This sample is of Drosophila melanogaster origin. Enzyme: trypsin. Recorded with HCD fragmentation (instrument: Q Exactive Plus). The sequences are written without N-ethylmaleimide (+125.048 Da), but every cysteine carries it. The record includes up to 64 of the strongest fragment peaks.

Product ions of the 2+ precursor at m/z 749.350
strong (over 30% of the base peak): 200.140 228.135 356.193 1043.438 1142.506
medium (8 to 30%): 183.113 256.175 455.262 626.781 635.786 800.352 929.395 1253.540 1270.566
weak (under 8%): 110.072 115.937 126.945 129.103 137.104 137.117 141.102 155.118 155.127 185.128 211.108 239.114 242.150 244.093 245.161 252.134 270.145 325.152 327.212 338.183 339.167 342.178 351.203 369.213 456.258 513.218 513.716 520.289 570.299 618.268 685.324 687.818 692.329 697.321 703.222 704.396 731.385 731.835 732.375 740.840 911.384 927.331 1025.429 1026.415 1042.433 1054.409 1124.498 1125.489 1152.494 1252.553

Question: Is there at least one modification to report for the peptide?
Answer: Yes. What should be reported: a heavy SILAC label on K13.

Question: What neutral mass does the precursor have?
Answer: Result 1496.685 Da; calc: (m/z − 1.00728) × 2.

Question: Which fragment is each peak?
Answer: 155.127 is y1 | 256.175 is y2 | 327.212 is y3 | 456.258 is y4 | 570.299 is y5 | 685.324 is y6 | 800.352 is y7 | 929.395 is y8 | 1043.438 is y9 | 1142.506 is y10 | 1270.566 is y11 | 635.786 is y11^2 | 692.329 is y12^2 | 228.135 is b2 | 356.193 is b3 | 455.262 is b4 | 137.117 is y1-H2O | 1026.415 is y9-NH3 | 513.218 is y9-H2O^2 | 1124.498 is y10-H2O | 1125.489 is y10-NH3 | 1252.553 is y11-H2O | 1253.540 is y11-NH3 | 626.781 is y11-H2O^2 | 211.108 is b2-NH3 | 338.183 is b3-H2O | 339.167 is b3-NH3 | 911.384 is b8-NH3 | 200.140 is a2 | 740.840 is precursor-NH3^2 | 242.150 is internal-IQ | 244.093 is internal-NE | 342.178 is internal-QVN | 513.716 is y9-H2O^2 iso1

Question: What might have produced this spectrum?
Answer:
1. NIQVNEDDNEATK[+8.0142] (high, 99%)

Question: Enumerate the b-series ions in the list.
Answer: b2, b3 and b4.

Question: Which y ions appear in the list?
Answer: y1, y2, y3, y4, y5, y6, y7, y8, y9, y10, y11 and y12.

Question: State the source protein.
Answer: Nucleic-acid-binding protein from mobile element jockey (gag, P21330), residues 331 to 343.